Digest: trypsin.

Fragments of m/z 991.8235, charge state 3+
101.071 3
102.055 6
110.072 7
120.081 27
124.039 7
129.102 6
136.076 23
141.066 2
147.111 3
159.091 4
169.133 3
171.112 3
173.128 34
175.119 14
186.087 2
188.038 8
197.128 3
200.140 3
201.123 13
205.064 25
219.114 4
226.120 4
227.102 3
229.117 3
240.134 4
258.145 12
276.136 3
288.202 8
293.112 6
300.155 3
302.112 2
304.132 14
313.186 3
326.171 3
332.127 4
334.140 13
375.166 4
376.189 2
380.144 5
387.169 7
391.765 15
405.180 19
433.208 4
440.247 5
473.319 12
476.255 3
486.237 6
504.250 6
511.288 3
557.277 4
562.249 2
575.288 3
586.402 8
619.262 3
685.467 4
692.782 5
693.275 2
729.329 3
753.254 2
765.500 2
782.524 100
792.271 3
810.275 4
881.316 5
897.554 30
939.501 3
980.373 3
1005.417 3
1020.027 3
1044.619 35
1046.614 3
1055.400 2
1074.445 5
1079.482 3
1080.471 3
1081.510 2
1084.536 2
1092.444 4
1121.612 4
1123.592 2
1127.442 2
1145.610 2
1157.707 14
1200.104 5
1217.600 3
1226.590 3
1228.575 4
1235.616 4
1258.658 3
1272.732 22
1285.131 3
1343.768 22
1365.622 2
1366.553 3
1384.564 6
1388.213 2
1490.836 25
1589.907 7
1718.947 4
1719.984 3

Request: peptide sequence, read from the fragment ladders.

From precursor m/z 991.8235 and charge 3+, the neutral mass comes to 2972.449 Da.

The y ions, taken from the C-terminus, build up from water plus a proton (19.018):
y1 175.119: +156.101 = R
y2 288.202: +113.083 = L/I
y3 473.319: +185.117 = K(+57.02)
y4 586.402: +113.083 = L/I
y5 685.467: +99.065 = V
y6 782.524: +97.057 = P
y7 897.554: +115.030 = D
y8 1044.619: +147.065 = F
y9 1157.707: +113.088 = L/I
y10 1272.732: +115.025 = D
y11 1343.768: +71.036 = A
y12 1490.836: +147.068 = F
y13 1589.907: +99.071 = V
y14 1718.947: +129.040 = E
Last y ion to MH+: 1254.51 = a gap, not read here

b ladder as read from the N-terminus, with a proton (1.007) as the base:
b2 201.123: +200.116 = a gap, perhaps L/I + S, or T + V
b3 258.145: +57.022 = G
b4 405.180: +147.035 = M(+15.99)
b5 504.250: +99.070 = V
b6 575.288: +71.038 = A
b ion 1005.417: +430.129 = a gap, not read here
b ion 1092.444: +87.027 = S
b ion 1384.564: +292.120 = a gap, perhaps E + Y

Across the two ladders, b 1092.444 to the complement of y 1718.947: 163.07 = Y

Sequence with mass gaps: (200.116 Da)GM(ox)VA(430.129 Da)SYEVFADLFDPVLK(cam)LR. L stands for leucine or isoleucine, which have the same mass.

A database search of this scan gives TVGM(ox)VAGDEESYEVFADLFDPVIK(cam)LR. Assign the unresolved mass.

200.116 Da is TV, whose residues add up to 200.116.
430.129 Da is GDEE, whose residues add up to 430.134.
The peptide's calculated mass is 2972.448 Da.

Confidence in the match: very likely, 90%
Annotated peaks: y6 782.52, y8 1044.62, a2 173.13, y7 897.55, F immonium 120.08, y12 1490.84, GM(ox) internal 205.06, Y immonium 136.08, y10 1272.73, y11 1343.77, b4 405.18, y6(2+) 391.77, VGM(ox) internal 304.13, y1 175.12, y9 1157.71, b2 201.12, FAD internal 334.14, b3 258.15, y3 473.32, y4 586.40, y2 288.20, b4-H2O 387.17, y13 1589.91, b13 1384.56, E immonium 102.06, b5-H2O 486.24, YE internal 293.11, b5 504.25, y20(2+) 1200.10, ESY internal 380.14, b5-CH4SO 440.25, b11-H2O 1074.45, FA internal 219.11, b6-H2O 557.28, y21(2+) 1235.62, b3-H2O 240.13, y14 1718.95, y5 685.47, b11 1092.44, VFAD internal 433.21, EV internal 229.12, a5 476.26, PV-CO internal 169.13, b8-H2O 729.33, PV internal 197.13, ADL internal 300.16, VA internal 171.11, b6 575.29, b6-CH4SO 511.29, y22(2+) 1285.13, b10 1005.42, y21-H2O(2+) 1226.59, b13-H2O 1366.55, y6-NH3 765.50, EVF internal 376.19